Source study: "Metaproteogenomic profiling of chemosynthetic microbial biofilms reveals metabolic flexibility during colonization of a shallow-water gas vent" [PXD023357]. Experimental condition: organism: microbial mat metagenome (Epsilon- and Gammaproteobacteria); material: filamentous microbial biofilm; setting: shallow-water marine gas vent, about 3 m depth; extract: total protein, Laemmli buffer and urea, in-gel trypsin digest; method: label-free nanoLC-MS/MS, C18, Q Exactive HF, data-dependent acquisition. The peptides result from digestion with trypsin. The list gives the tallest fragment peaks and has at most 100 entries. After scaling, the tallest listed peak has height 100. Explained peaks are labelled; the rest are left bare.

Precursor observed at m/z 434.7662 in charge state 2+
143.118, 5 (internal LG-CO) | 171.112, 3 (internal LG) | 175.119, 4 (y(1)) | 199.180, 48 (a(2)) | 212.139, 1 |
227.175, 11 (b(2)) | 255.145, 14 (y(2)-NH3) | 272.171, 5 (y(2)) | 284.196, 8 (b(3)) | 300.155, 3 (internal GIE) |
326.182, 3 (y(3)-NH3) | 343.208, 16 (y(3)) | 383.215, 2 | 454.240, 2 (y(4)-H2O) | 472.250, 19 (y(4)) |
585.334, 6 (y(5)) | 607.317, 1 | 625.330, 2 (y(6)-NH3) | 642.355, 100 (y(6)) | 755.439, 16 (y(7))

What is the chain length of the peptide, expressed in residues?
Its length is 8 residues.

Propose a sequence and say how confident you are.
1. LLGIEAPR | 99%

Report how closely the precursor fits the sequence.
The deviation from the calculated m/z of 434.7662 is +0.1 ppm.

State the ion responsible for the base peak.
m/z 642.355 is labelled y(6), which refers to the last 6 residues (GIEAPR), charge 1+.

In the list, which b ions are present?
b2 and b3.